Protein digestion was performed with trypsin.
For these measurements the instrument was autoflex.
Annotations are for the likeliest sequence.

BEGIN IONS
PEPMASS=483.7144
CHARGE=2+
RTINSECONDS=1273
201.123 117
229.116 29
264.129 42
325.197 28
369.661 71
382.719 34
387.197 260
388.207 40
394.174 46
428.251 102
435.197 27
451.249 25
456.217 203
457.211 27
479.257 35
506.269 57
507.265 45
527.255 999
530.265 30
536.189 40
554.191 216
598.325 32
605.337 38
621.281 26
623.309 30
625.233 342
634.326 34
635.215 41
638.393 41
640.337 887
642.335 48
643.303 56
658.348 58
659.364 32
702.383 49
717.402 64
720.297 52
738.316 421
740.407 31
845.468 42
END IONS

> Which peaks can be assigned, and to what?
387.197 = y3 +PDR | 554.191 = y4 +S[Phospho] | 625.233 = y5 +A | 738.316 = y6 +L | 369.661 = y6 2+ | 229.116 = b2 +EV | 456.217 = y4-H3PO4 | 536.189 = y4-H2O | 527.255 = y5-H3PO4 | 264.129 = y5-H3PO4 2+ | 640.337 = y6-H3PO4 | 720.297 = y6-H2O | 201.123 = a2

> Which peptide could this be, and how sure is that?
EVLAS[Phospho]PDR
Probability: 0.99
Also possible: none

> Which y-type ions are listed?
y3, y4, y5 and y6.

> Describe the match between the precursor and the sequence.
Calculation gives m/z 483.7182, hence an error of -7.9 ppm.

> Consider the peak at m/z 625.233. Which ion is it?
mz=625.233; ion=y5; description=the last 5 residues (ASPDR), charge 1+

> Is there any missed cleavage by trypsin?
None present.